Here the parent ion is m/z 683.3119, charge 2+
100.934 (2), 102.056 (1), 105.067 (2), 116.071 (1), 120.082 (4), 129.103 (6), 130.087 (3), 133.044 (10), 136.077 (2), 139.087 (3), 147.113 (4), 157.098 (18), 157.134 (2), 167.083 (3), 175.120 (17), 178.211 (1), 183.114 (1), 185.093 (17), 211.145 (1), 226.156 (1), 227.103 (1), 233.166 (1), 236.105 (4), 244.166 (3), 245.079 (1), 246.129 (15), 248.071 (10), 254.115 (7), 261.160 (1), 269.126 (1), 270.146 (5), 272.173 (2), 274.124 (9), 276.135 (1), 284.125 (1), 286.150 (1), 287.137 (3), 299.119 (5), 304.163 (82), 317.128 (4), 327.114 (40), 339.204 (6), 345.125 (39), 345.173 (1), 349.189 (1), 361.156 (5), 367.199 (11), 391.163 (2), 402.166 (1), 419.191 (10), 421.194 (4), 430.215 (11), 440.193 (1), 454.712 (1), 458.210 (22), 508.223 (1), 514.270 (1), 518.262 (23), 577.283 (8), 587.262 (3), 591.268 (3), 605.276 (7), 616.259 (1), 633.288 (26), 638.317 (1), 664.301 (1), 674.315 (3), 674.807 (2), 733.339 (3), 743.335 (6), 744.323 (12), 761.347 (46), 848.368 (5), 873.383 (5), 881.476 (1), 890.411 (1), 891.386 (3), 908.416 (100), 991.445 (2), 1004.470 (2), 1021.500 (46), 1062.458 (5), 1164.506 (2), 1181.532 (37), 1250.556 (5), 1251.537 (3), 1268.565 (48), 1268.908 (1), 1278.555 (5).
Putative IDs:
1. PSC[Carbamidomethyl]LFQDVDER (very high)
Mods: carbamidomethylation on C3
Elemental formula: C57H88N16O21S
Theoretical neutral mass: 1364.6031 Da
Share of listed intensity explained: 88%
Bond coverage: 10 of 10
Observed mass: 1364.609 Da
Termini: one end was not made by the enzyme
Interpreted peaks:
  102.056 Imm-E
  120.082 Imm-F
  133.044 Imm-C(cam)
  157.098 a2
  167.083 b2-H2O
  175.120 y1
  185.093 b2
  233.166 int. LF-CO
  245.079 int. DE
  246.129 int. C[Carbamidomethyl]L-CO
  248.071 int. SC[Carbamidomethyl]
  261.160 int. LF
  274.124 int. C[Carbamidomethyl]L
  276.135 int. FQ
  286.150 y2-H2O
  287.137 y2-NH3
  304.163 y2
  317.128 a3
  327.114 b3-H2O
  345.125 b3
  361.156 int. SC[Carbamidomethyl]L
  391.163 int. FQD
  402.166 y3-NH3
  419.191 y3
  421.194 int. C[Carbamidomethyl]LF
  430.215 a4
  454.712 y7++
  458.210 b4
  508.223 int. SC[Carbamidomethyl]LF
  518.262 y4
  577.283 a5
  587.262 b5-H2O
  591.268 y9++
  605.276 b5
  616.259 y5-NH3
  633.288 y5
  733.339 b6
  743.335 y6-H2O
  744.323 y6-NH3
  761.347 y6
  848.368 b7
  890.411 y7-H2O
  891.386 y7-NH3
  908.416 y7
  1004.470 y8-NH3
  1021.500 y8
  1062.458 b9
  1164.506 y9-NH3
  1181.532 y9
  1250.556 y10-H2O
  1251.537 y10-NH3
  1268.565 y10

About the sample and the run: Sample details: run type: standard; material: synthetic tryptic peptide pool. MS/MS on Orbitrap Fusion ETD, fragmentation by HCD. Origin: chemical peptide synthesis.